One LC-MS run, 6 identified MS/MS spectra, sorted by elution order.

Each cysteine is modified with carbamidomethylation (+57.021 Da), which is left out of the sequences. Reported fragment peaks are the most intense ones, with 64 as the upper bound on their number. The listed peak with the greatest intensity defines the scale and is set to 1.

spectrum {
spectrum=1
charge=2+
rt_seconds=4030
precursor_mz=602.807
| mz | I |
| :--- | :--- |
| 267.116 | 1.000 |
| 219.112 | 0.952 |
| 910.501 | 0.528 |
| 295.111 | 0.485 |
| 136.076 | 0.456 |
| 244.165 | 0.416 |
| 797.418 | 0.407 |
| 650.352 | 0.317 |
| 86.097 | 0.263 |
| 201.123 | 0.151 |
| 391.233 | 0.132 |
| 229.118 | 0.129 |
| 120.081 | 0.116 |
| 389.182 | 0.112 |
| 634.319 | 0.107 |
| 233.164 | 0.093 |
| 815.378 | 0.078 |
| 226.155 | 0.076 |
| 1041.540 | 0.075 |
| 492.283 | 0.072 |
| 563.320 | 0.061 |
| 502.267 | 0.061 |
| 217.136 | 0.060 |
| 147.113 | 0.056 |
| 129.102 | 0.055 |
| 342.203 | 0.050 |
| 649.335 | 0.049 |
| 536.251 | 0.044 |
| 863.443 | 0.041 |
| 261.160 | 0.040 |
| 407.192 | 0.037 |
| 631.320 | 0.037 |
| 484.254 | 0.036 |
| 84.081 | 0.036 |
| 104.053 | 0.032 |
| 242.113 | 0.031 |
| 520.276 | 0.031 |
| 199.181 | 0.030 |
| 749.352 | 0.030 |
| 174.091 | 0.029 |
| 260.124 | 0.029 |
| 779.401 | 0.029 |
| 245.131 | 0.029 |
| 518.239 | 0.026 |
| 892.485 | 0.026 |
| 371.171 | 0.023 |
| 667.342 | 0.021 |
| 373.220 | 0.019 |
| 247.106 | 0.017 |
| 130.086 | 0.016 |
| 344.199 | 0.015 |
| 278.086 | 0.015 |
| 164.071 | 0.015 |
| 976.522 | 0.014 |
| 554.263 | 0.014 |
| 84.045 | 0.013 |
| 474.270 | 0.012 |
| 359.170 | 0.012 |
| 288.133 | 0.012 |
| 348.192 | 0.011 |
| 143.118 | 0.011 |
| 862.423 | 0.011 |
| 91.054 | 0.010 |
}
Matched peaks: 147.113 = y1; 244.165 = y2; 391.233 = y3; 492.283 = y4; 563.320 = y5; 650.352 = y6; 797.418 = y7; 910.501 = y8; 1041.540 = y9; 295.111 = b2; 129.102 = y1-H2O; 130.086 = y1-NH3; 226.155 = y2-H2O; 373.220 = y3-H2O; 474.270 = y4-H2O; 779.401 = y7-H2O; 892.485 = y8-H2O; 267.116 = a2; 217.136 = int. ML-CO; 233.164 = int. LF-CO; 242.113 = int. SAT-H2O; 245.131 = int. ML; 260.124 = int. SAT; 261.160 = int. LF; 348.192 = int. LFS; 407.192 = int. FSAT; 84.081 = imm K-NH3; 86.097 = imm L/I; 104.053 = imm M; 120.081 = imm F; 136.076 = imm Y
Match: YMLFSATFPK
Estimated confidence: very strong, 99%
Other contenders: none

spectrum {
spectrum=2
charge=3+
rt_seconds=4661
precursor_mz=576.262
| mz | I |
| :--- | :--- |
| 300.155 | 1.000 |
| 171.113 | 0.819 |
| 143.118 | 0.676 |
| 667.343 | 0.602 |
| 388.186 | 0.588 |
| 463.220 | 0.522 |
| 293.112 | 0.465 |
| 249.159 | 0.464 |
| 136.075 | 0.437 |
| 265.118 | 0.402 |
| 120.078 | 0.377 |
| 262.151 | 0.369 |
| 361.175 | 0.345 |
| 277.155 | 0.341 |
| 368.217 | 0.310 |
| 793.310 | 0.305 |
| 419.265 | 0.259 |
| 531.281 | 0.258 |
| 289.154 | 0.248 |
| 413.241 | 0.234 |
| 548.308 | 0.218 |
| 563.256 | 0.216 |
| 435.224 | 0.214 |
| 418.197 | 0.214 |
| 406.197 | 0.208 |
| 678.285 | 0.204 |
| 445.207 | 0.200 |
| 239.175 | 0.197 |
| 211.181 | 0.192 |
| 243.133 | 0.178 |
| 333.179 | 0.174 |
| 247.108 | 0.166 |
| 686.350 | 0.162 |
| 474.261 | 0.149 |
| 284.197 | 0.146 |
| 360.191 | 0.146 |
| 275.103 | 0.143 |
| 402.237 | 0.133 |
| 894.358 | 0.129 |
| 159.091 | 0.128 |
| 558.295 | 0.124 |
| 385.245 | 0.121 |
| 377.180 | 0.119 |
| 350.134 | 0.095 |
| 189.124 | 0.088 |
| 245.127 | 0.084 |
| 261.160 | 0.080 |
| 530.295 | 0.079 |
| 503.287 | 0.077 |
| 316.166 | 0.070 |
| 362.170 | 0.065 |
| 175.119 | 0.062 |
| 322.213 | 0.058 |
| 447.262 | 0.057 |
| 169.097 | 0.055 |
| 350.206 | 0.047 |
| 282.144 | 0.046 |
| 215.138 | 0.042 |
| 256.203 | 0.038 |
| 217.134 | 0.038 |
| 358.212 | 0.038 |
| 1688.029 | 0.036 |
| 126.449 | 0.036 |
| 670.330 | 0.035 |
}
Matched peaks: 175.119 = y1; 262.151 = y2; 377.180 = y3; 563.256 = y4; 678.285 = y5; 793.310 = y6; 894.358 = y7; 169.097 = b2; 316.166 = b3; 558.295 = b5; 686.350 = b6; 245.127 = y2-NH3; 530.295 = a5; 159.091 = imm W
Match: APFLEQFTDDWDSR
Estimated confidence: strong, 90%
Other contenders: none

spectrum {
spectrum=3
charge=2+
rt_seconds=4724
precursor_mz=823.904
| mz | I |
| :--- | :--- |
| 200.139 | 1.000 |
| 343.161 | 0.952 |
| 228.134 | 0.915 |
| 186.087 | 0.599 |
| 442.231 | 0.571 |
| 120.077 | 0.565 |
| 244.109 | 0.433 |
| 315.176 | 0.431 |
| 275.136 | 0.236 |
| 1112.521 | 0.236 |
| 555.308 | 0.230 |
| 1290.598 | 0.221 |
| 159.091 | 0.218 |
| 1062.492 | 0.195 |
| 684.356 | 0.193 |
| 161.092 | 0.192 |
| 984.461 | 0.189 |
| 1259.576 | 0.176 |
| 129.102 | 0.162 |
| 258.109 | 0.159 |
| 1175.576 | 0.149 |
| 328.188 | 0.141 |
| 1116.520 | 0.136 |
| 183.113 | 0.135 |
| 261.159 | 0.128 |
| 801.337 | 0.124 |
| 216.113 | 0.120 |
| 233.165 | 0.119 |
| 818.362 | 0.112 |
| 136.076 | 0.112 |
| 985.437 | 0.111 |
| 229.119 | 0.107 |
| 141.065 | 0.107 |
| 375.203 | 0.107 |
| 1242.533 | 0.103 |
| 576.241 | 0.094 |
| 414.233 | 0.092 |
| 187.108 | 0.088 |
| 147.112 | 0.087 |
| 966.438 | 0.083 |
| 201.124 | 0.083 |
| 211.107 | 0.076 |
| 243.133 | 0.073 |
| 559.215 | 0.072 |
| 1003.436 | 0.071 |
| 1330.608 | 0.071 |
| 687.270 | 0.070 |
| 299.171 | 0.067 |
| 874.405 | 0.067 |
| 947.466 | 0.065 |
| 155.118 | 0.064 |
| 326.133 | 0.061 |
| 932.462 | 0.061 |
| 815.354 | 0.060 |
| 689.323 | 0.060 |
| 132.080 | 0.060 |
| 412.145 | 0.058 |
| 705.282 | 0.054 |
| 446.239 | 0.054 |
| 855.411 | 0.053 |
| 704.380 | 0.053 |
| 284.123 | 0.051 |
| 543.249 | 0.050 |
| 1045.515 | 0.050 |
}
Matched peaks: 147.112 = y1; 704.380 = y6; 947.466 = y8; 1062.492 = y9; 1175.576 = y10; 1290.598 = y11; 244.109 = b2; 129.102 = y1-H2O; 216.113 = a2; 159.091 = imm W
Match: GWLDLDNEVEDITK
Estimated confidence: strong, 90%
Other contenders: none

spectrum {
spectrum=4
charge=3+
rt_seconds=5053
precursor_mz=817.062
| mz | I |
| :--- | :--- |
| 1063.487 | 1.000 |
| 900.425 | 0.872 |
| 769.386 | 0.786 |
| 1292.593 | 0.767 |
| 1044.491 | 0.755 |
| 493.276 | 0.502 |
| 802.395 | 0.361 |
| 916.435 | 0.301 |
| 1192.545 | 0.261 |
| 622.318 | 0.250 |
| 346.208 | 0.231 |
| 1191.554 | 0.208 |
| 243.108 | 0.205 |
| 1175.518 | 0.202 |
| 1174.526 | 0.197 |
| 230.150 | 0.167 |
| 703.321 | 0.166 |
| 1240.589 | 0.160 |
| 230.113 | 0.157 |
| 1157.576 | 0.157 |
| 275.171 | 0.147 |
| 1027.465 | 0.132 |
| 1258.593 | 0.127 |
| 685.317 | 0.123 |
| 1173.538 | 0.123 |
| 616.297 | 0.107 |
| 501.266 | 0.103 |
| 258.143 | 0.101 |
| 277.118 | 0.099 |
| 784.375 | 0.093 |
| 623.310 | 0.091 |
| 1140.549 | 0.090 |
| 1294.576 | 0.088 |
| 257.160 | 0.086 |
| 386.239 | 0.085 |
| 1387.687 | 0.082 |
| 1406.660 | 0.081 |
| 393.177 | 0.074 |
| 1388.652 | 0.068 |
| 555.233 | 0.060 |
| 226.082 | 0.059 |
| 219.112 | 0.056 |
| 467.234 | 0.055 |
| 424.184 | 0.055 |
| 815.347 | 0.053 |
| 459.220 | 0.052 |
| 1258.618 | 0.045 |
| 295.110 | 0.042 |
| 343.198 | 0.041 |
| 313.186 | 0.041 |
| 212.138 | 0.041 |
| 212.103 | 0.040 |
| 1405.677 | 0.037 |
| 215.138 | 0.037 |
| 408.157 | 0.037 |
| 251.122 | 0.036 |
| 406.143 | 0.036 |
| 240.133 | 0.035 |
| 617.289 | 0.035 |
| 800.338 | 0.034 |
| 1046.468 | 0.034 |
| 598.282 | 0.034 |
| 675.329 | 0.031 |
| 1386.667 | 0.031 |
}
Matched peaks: 275.171 = y2; 346.208 = y3; 493.276 = y4; 622.318 = y5; 769.386 = y6; 900.425 = y7; 1063.487 = y8; 1191.554 = y9; 1292.593 = y10; 1405.677 = y11; 230.150 = b2; 386.239 = b4; 501.266 = b5; 616.297 = b6; 703.321 = b7; 802.395 = b8; 916.435 = b9; 1044.491 = b10; 1157.576 = b11; 1258.618 = b12; 257.160 = y2-H2O; 258.143 = y2-NH3; 1046.468 = y8-NH3; 1173.538 = y9-H2O; 1174.526 = y9-NH3; 1388.652 = y11-NH3; 212.138 = b2-H2O; 598.282 = b6-H2O; 685.317 = b7-H2O; 784.375 = b8-H2O; 1027.465 = b10-NH3; 1140.549 = b11-NH3; 675.329 = a7; 212.103 = int. TQ-H2O; 215.138 = int. LT; 219.112 = int. FA; 230.113 = int. TQ; 243.108 = int. NQ; 277.118 = int. FE; 295.110 = int. YM; 343.198 = int. QLT; 393.177 = int. TQY; 408.157 = int. MFE; 424.184 = int. FEF
Match: TKGVDDSVNQLTQYMFEFAQK
Estimated confidence: very strong, 99%
Other contenders: none

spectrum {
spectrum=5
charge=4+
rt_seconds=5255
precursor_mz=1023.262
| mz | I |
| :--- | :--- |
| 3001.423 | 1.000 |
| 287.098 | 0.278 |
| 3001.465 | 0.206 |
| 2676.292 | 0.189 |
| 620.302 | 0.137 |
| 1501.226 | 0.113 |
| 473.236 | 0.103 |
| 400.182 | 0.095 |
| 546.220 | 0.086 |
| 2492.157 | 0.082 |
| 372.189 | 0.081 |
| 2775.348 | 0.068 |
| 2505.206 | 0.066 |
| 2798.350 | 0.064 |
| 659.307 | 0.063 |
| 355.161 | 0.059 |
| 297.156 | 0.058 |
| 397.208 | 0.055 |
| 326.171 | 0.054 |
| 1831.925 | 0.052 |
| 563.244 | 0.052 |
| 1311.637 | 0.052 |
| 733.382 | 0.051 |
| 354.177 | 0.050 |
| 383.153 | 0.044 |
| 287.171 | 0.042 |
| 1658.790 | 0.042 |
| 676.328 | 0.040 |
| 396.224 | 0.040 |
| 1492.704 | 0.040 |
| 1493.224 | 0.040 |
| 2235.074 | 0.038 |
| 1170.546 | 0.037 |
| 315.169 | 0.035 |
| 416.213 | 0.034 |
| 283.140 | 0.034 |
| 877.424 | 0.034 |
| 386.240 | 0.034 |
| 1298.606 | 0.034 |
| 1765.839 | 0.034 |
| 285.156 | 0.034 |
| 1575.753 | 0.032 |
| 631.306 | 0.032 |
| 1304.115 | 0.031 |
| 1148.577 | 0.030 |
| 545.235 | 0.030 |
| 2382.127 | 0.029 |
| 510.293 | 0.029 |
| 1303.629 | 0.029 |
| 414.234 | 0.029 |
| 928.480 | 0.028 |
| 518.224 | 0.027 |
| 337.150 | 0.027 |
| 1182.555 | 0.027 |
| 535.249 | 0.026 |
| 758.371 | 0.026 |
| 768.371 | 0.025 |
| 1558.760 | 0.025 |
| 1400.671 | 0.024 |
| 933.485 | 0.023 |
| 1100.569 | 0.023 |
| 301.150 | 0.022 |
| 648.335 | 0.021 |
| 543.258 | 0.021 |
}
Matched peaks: 416.213 = y4; 473.236 = y5; 620.302 = y6; 733.382 = y7; 933.485 = y9; 1148.577 = y11; 1311.637 = y12; 1575.753 = y14; 1831.925 = y16; 2492.157 = y22; 2676.292 = y24; 2775.348 = y25; 3001.465 = y27; 1501.226 = y27 2+; 287.098 = b3; 400.182 = b4; 563.244 = b5; 676.328 = b6; 301.150 = y3-H2O; 1558.760 = y14-NH3; 1492.704 = y27-NH3 2+; 383.153 = b4-NH3; 545.235 = b5-H2O; 546.220 = b5-NH3; 659.307 = b6-NH3; 758.371 = b7-NH3; 1298.606 = b13-NH3; 372.189 = a4; 535.249 = a5; 648.335 = a6; 285.156 = int. NGI; 326.171 = int. PEV; 397.208 = int. PEVA; 510.293 = int. PEVAI
Match: DNGIYLVGGSIPEVAIEEGTEDKKTYYNTSLIFGPDGK
Estimated confidence: strong, 90%
Other contenders: none

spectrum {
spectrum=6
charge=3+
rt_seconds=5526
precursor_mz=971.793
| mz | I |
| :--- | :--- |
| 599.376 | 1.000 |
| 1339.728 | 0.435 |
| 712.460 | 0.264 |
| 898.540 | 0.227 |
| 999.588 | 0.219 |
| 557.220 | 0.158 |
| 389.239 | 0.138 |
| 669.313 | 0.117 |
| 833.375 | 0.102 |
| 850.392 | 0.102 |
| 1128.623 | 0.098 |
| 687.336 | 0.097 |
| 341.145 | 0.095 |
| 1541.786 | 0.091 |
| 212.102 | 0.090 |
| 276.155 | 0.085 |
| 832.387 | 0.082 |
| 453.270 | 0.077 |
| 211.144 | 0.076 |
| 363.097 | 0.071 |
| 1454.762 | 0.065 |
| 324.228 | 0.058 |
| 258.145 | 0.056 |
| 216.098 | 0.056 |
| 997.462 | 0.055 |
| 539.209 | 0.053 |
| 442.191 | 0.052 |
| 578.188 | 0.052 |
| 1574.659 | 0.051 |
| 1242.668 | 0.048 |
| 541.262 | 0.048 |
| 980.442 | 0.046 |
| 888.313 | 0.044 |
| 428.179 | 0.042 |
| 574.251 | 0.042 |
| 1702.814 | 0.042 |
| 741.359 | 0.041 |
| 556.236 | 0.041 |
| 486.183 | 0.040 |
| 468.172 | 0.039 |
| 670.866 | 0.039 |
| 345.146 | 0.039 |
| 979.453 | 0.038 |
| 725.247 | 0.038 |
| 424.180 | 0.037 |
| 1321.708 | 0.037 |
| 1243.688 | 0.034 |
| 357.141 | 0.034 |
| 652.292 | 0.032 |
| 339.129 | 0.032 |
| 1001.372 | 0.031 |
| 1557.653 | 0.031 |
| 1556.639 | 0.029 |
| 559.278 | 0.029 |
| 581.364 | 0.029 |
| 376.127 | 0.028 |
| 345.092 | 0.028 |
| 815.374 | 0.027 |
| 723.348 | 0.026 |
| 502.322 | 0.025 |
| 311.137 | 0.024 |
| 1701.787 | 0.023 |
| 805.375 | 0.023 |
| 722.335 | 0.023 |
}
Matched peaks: 276.155 = y2; 389.239 = y3; 502.322 = y4; 599.376 = y5; 712.460 = y6; 898.540 = y7; 999.588 = y8; 1128.623 = y9; 1242.668 = y10; 1339.728 = y11; 1454.762 = y12; 1541.786 = y13; 574.251 = b6; 687.336 = b7; 850.392 = b8; 997.462 = b9; 1574.659 = b14; 258.145 = y2-H2O; 581.364 = y5-H2O; 1321.708 = y11-H2O; 212.102 = b2-H2O; 357.141 = b4-NH3; 486.183 = b5-NH3; 556.236 = b6-H2O; 557.220 = b6-NH3; 669.313 = b7-H2O; 832.387 = b8-H2O; 833.375 = b8-NH3; 979.453 = b9-H2O; 980.442 = b9-NH3; 1556.639 = b14-H2O; 211.144 = int. LP; 216.098 = int. SQ; 311.137 = int. YF; 324.228 = int. LPL; 341.145 = int. PNE; 363.097 = int. CSD; 376.127 = int. SQC; 442.191 = int. PNET; 453.270 = int. PLLE; 741.359 = int. PNETWL; 1557.653 = b14-H2O iso1
Match: QTGSEALYFSQCSDPNETWLPLLEK
Estimated confidence: very strong, 99%
Other contenders: none

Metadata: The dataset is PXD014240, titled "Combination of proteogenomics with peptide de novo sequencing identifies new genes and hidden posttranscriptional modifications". The sample was prepared from Sordaria macrospora. Experimental condition: strain: R19027 (wild type); genotype: wild type; genome: PRJNA391581; material: mycelium; time: 7 days; medium: BMM liquid medium; method: trypsin digestion, pH 8. Digestion of the proteins employed trypsin.